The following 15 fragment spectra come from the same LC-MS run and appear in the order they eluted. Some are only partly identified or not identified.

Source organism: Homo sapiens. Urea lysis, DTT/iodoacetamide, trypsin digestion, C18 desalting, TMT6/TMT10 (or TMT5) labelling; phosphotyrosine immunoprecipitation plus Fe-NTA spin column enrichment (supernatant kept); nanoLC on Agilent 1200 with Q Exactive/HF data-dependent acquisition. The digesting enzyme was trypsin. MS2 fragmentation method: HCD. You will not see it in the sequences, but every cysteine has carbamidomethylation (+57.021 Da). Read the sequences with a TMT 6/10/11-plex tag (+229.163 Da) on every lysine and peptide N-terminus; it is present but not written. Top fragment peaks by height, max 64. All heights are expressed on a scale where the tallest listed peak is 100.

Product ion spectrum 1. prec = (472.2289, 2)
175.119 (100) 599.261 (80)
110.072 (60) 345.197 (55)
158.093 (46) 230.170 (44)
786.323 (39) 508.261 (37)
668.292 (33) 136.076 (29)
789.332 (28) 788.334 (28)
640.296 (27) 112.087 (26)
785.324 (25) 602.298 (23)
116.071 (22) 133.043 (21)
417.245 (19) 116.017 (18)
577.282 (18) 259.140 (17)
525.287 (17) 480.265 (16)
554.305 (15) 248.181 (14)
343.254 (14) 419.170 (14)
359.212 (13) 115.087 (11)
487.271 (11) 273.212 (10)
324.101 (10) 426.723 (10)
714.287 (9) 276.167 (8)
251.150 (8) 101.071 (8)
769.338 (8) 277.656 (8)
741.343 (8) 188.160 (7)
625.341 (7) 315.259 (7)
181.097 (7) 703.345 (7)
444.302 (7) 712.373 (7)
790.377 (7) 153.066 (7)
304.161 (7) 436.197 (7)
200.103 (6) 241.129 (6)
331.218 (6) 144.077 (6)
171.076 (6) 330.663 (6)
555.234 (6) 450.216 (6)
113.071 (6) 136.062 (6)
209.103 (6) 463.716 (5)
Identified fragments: no ion series assigned
Proposed sequence: no peptide assigned
Seems to contain ions of: EQDTSAHLER, charge 3, m/z 472.24; its peaks: y1+ 175.119, y2+ 304.161, y3+ 417.245, b2+ 487.271, y4+ 554.305, b3+ 602.298, y5+ 625.341, b4+ 703.345, y6+ 712.373, b5+ 790.377

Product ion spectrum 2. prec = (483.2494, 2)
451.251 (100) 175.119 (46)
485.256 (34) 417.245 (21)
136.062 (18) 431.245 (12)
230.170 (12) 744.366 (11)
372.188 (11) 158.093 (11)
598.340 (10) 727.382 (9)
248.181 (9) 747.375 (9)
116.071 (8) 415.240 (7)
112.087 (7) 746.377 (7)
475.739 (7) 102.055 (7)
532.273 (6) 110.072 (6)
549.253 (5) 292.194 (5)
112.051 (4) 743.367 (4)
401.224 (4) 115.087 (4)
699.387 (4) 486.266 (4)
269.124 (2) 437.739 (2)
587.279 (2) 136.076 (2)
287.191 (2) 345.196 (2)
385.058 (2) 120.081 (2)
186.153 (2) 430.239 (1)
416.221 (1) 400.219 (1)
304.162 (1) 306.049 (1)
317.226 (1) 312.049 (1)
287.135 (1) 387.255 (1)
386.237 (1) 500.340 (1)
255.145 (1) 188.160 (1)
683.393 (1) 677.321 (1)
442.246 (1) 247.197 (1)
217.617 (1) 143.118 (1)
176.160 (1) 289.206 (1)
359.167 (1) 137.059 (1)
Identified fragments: no ion series assigned
Proposed sequence: unidentified

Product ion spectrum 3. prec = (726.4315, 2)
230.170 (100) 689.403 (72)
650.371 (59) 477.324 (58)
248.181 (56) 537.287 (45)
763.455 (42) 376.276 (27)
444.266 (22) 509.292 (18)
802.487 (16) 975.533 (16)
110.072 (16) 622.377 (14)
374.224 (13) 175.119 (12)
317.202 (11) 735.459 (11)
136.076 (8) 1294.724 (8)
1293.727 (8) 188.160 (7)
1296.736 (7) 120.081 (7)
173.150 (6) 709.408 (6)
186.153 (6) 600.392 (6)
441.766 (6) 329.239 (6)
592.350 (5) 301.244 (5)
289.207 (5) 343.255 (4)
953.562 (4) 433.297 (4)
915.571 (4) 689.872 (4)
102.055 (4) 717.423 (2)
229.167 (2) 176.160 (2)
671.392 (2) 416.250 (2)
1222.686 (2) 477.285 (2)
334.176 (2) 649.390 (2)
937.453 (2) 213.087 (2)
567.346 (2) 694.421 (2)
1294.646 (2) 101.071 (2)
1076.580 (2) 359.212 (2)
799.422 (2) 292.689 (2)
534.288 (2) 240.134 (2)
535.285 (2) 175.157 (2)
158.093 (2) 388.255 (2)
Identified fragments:
376.276 → y1+ +K
477.324 → y2+ +T
592.350 → y3+ +D
689.403 → y4+ +P
802.487 → y5+ +L
915.571 → y6+ +L
317.202 → b1+ +S
374.224 → b2+ +G
537.287 → b3+ +Y
650.371 → b4+ +L
763.455 → b5+ +L
975.533 → b7+ +PD
1076.580 → b8+ +T
671.392 → y4-H2O+
289.207 → a1+
509.292 → a3+
622.377 → a4+
735.459 → a5+
717.423 → precursor-H2O++
213.087 → internal-PD
334.176 → internal-GYL
136.076 → imm. Y
230.170 → whole tag
Proposed sequence: SGYLLPDTK (prob. 99%)

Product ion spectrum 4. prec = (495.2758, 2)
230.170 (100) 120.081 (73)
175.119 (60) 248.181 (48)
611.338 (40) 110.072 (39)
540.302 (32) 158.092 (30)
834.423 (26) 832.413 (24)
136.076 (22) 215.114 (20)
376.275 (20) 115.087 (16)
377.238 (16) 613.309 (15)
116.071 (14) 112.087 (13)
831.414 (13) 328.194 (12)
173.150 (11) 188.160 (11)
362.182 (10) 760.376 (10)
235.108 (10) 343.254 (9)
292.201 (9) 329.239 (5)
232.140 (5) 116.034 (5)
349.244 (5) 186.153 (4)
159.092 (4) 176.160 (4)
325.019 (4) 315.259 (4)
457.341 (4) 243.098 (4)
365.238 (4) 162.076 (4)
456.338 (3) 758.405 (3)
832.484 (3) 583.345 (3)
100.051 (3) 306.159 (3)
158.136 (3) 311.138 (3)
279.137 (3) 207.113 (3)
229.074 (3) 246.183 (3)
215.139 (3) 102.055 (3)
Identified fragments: no ion series assigned
Proposed sequence: unassigned

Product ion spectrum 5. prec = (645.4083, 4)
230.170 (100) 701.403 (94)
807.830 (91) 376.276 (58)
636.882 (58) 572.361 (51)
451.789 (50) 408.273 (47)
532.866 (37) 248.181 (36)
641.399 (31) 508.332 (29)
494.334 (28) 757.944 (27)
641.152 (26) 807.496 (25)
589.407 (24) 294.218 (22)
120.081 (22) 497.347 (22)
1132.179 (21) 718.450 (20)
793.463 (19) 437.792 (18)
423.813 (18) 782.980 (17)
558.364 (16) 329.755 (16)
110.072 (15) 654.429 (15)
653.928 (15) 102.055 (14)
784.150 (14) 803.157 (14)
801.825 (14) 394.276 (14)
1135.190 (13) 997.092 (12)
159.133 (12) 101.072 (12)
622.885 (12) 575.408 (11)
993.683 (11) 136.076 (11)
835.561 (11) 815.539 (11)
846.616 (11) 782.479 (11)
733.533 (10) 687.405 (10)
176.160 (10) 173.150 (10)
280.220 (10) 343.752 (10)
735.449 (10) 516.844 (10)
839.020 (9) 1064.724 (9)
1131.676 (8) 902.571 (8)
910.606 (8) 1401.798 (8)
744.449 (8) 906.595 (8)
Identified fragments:
376.276 → y1+ +K
733.533 → y2+ +K
846.616 → y3+ +L
423.813 → y3++
993.683 → y4+ +F
497.347 → y4++
1064.724 → y5+ +A
532.866 → y5++
589.407 → y6++ +I
653.928 → y7++ +E
718.450 → y8++ +E
782.479 → y9++ +Q
839.020 → y10++ +L
294.218 → b1++ +K
343.752 → b2++ +V
815.539 → b3+ +E
408.273 → b3++
902.571 → b4+ +S
451.789 → b4++
508.332 → b5++ +L
572.361 → b6++ +Q
636.882 → b7++ +E
1401.798 → b8+ +E
701.403 → b8++
757.944 → b9++ +I
793.463 → b10++ +A
641.152 → precursor-NH3++++
101.072 → imm. Q
102.055 → imm. E
120.081 → imm. F
230.170 → whole tag
641.399 → precursor-NH3++++ M+1
654.429 → y7++ M+1
782.980 → y9++ M+1
Proposed sequence: KVESLQEEIAFLKK (prob. 99%)

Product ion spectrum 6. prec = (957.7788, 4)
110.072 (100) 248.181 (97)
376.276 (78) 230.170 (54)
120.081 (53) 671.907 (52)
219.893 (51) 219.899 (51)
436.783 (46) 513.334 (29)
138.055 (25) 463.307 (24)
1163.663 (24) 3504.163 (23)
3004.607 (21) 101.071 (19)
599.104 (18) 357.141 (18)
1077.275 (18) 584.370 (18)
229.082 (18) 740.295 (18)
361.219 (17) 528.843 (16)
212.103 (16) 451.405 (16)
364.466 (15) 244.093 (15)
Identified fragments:
376.276 → y1+ +K
513.334 → y2+ +H
584.370 → y3+ +A
361.219 → y4++ +H
436.783 → b4++
528.843 → b6++ +AL
671.907 → b9++ +TNA
110.072 → imm. H
230.170 → whole tag
Proposed sequence: KVADALTNAVAHVDDM[Oxidation]PNALSALSDLHAHK (prob. 60%)

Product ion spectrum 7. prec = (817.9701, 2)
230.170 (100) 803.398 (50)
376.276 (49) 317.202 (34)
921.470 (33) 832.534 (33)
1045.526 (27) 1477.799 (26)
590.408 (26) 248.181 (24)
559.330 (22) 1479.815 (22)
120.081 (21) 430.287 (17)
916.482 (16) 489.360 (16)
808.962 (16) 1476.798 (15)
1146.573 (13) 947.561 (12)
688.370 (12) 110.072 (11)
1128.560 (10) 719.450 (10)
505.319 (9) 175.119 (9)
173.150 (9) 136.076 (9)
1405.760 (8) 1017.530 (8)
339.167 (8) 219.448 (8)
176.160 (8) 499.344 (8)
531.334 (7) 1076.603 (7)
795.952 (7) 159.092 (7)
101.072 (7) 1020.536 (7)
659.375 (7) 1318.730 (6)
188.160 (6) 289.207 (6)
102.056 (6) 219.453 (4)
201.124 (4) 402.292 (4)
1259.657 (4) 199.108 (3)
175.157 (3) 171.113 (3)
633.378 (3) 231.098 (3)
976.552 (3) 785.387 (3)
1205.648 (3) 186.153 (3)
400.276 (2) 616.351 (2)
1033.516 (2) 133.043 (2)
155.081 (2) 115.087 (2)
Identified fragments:
376.276 → y1+ +K
489.360 → y2+ +L
590.408 → y3+ +T
719.450 → y4+ +E
832.534 → y5+ +L
947.561 → y6+ +D
1076.603 → y7+ +E
1205.648 → y8+ +E
1318.730 → y9+ +L
317.202 → b1+ +S
430.287 → b2+ +L
559.330 → b3+ +E
688.370 → b4+ +E
803.398 → b5+ +D
916.482 → b6+ +L
1045.526 → b7+ +E
1146.573 → b8+ +T
1259.657 → b9+ +L
785.387 → b5-H2O+
1128.560 → b8-H2O+
289.207 → a1+
402.292 → a2+
531.334 → a3+
1017.530 → a7+
808.962 → precursor-H2O++
231.098 → internal-ET
102.056 → imm. E
230.170 → whole tag
Proposed sequence: SLEEDLETLK (prob. 99%)

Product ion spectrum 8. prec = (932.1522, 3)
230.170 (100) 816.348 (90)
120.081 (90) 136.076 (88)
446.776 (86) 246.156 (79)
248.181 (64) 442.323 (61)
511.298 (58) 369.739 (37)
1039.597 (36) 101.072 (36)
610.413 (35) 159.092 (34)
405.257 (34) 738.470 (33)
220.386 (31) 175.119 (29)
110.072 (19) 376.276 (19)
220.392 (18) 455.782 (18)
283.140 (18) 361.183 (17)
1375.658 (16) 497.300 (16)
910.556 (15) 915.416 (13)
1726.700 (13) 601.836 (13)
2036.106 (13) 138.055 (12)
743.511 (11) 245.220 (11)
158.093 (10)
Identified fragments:
175.119 → y1+ +R
246.156 → y2+ +A
361.183 → y3+ +D
816.348 → y7+
915.416 → y8+ +V
442.323 → b2+ +VL
610.413 → b4+ +PA
738.470 → b5+ +Q
910.556 → b7+ +AT
1039.597 → b8+ +E
158.093 → y1-NH3+
101.072 → imm. Q
120.081 → imm. F
136.076 → imm. Y
230.170 → whole tag
Proposed sequence: VLPAQATEYAFAFIQVPQDDDAR (prob. 90%)

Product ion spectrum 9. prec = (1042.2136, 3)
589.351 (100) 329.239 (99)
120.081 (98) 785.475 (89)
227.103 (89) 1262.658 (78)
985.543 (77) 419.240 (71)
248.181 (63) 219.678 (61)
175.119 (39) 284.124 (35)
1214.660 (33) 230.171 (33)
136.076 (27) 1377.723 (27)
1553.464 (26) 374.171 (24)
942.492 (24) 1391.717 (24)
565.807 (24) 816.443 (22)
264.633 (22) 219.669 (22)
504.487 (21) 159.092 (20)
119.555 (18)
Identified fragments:
175.119 → y1+ +R
419.240 → y3+ +PF
985.543 → y9+
329.239 → b1+ +V
589.351 → b3+ +PY
785.475 → b5+ +PV
1262.658 → b9+
227.103 → internal-PE
284.124 → internal-PEG
374.171 → internal-PEF
120.081 → imm. F
136.076 → imm. Y
230.171 → whole tag
Proposed sequence: VPYPVFESNPEFLYVEGLPEGIPFR (prob. 90%)

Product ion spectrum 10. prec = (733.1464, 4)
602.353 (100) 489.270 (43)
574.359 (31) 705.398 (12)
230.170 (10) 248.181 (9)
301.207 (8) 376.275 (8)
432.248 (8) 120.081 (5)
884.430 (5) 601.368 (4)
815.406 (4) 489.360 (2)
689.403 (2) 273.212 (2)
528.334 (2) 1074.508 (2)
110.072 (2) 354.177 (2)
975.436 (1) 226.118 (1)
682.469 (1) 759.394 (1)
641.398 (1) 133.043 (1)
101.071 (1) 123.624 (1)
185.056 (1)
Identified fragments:
376.275 → y1+ +K
489.360 → y2+ +I
528.334 → b3+ +NAI
815.406 → b6+ +DDG
975.436 → b7+ +C
1074.508 → b8+ +V
133.043 → imm. C(cam)
230.170 → whole tag
Proposed sequence: NAIDDGCVVPGAGAVEVAMAEALIK at M+1 (prob. 90%)

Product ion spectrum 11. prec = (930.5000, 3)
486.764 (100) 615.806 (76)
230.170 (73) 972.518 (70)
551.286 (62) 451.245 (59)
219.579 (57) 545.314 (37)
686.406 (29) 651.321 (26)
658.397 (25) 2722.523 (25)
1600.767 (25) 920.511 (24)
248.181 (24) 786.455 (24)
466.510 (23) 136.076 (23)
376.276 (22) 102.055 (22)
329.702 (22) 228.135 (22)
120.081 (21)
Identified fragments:
376.276 → y1+ +K
686.406 → y3+ +YF
920.511 → y5+ +YA
545.314 → b3+ +TVD
658.397 → b4+ +L
786.455 → b5+ +Q
972.518 → b7+ +DA
102.055 → imm. E
120.081 → imm. F
136.076 → imm. Y
230.170 → whole tag
Proposed sequence: TVDLQDAEEAVELVQYAYFK (prob. 90%)

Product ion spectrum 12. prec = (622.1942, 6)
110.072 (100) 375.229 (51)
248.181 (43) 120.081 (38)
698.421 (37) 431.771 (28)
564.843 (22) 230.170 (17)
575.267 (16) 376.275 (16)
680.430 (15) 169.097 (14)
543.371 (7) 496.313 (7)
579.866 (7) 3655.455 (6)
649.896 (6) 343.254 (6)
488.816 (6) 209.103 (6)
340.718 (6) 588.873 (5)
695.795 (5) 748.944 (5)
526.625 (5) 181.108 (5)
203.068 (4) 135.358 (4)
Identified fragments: no ion series assigned
Proposed sequence: none found

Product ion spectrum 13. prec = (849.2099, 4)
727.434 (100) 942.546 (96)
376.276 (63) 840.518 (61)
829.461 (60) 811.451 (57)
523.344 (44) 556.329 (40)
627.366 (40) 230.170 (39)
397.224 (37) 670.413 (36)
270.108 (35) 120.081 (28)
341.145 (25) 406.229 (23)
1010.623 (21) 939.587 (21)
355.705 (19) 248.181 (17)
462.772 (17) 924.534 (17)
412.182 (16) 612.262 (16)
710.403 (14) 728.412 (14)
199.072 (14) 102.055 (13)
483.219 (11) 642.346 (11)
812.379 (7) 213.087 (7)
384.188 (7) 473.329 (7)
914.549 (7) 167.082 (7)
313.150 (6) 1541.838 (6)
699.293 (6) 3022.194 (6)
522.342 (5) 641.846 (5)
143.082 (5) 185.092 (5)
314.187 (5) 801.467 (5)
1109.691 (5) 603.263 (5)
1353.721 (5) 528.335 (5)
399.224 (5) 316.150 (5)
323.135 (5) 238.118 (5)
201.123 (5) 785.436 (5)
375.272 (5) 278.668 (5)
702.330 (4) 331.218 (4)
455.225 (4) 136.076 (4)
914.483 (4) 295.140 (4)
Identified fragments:
376.276 → y1+ +K
523.344 → y2+ +F
670.413 → y3+ +F
727.434 → y4+ +G
840.518 → y5+ +I
939.587 → y6+ +V
1010.623 → y7+ +A
1109.691 → y8+ +V
1541.838 → y12+
331.218 → b1+ +T
556.329 → b4+ +GPA
627.366 → b5+ +A
728.412 → b6+ +T
829.461 → b7+ +T
942.546 → b8+ +L
1353.721 → b13+
355.705 → y4-NH3++
710.403 → b6-H2O+
811.451 → b7-H2O+
924.534 → b8-H2O+
528.335 → a4+
801.467 → a7+
914.549 → a8+
143.082 → internal-AA
185.092 → internal-PD-CO
201.123 → internal-SL
213.087 → internal-PD
270.108 → internal-PDG
316.150 → internal-VES
341.145 → internal-PDGA
399.224 → internal-EVAV
412.182 → internal-PDGAA
483.219 → internal-PDGAAA
102.055 → imm. E
120.081 → imm. F
230.170 → whole tag
Proposed sequence: TGPAATTLPDGAAAESLVESSEVAVIGFFK (prob. 99%)

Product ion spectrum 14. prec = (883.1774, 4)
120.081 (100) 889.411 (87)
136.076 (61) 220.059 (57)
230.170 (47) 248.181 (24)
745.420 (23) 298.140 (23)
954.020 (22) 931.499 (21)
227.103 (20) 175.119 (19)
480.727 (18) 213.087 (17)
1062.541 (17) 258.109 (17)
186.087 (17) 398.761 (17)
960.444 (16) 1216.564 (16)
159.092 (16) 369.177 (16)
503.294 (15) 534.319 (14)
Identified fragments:
175.119 → y1+ +R
503.294 → y5+
745.420 → y7+ +EL
931.499 → y8+ +W
1062.541 → y9+ +M
889.411 → b7+
960.444 → b8+ +A
1216.564 → b11+ +AGQ
186.087 → internal-GQ
227.103 → internal-PE
258.109 → internal-DAA
298.140 → internal-PEA
369.177 → internal-PEAA
120.081 → imm. F
136.076 → imm. Y
159.092 → imm. W
230.170 → whole tag
Proposed sequence: LSGGDDDAAGQFFPEAAQVAYQMWELSAVAR (prob. 90%)

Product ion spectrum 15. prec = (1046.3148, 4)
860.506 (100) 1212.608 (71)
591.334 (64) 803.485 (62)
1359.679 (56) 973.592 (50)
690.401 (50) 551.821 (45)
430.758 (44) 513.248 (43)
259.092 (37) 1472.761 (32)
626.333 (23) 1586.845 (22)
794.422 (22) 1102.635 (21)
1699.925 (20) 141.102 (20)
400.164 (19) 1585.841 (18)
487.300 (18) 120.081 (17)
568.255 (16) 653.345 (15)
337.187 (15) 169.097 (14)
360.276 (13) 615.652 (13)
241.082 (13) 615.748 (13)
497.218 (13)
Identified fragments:
1212.608 → y10+
1359.679 → y11+ +F
1472.761 → y12+ +L
1585.841 → y13+ +L
591.334 → b3+ +FVD
690.401 → b4+ +V
803.485 → b5+ +L
860.506 → b6+ +G
973.592 → b7+ +L
1102.635 → b8+ +E
141.102 → internal-PA-CO
169.097 → internal-PA
241.082 → internal-EE-H2O
259.092 → internal-EE
337.187 → internal-PAPA
400.164 → internal-APAC
497.218 → internal-PAPAC
513.248 → internal-PACAL
568.255 → internal-PAPACA
626.333 → internal-PACALL
120.081 → imm. F
1586.845 → y13+ M+1
Proposed sequence: FVDVLGLEEESLGSVPAPACALLLLFPLTAQHENFR (prob. 90%)